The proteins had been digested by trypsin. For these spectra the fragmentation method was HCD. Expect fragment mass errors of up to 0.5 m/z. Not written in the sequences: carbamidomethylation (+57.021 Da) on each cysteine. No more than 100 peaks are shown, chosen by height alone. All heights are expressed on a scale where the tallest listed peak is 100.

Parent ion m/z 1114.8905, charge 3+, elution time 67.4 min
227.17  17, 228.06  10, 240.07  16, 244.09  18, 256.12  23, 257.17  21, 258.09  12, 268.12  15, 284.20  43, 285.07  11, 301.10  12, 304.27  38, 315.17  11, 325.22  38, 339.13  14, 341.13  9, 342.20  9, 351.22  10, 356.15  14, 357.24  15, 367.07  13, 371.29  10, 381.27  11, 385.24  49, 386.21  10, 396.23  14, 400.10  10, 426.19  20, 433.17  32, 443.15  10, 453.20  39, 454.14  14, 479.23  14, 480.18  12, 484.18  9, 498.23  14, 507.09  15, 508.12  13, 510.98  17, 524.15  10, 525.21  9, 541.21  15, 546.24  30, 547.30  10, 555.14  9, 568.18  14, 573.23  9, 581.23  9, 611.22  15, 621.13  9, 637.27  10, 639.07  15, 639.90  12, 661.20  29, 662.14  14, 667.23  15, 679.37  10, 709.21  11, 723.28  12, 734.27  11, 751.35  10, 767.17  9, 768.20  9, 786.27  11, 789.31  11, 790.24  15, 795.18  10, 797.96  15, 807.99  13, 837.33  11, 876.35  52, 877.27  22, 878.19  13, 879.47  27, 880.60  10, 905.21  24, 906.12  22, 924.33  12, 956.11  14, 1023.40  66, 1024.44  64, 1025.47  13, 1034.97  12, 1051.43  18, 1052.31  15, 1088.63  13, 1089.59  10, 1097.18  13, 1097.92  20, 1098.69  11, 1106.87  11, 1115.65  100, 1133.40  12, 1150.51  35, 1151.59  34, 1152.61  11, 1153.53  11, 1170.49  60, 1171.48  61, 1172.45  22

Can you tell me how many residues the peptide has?
Residues: 28.

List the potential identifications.
IIEQGPIQGDVPWTPVQQWFFSQDIEER
Match probability: 0.99

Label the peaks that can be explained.
304.27: y2
433.17: y3
546.24: y4
661.20: y5
789.31: y6
876.35: y7
1023.40: y8
1170.49: y9
905.21: y14^2+
1097.18: y17^2+
227.17: b2
356.15: b3
484.18: b4
541.21: b5
751.35: b7
879.47: b8
1051.43: b10
1150.51: b11
547.30: y4 isotope
662.14: y5 isotope
877.27: y7 isotope
880.60: b8 isotope
1052.31: b10 isotope

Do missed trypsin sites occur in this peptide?
There are none.

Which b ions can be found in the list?
b2, b3, b4, b5, b7, b8, b10 and b11.

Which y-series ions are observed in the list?
y2, y3, y4, y5, y6, y7, y8, y9, y14 and y17.

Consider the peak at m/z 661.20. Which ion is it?
The peak at m/z 661.20 is assigned to y5, which represents the last 5 residues (DIEER), charge 1+.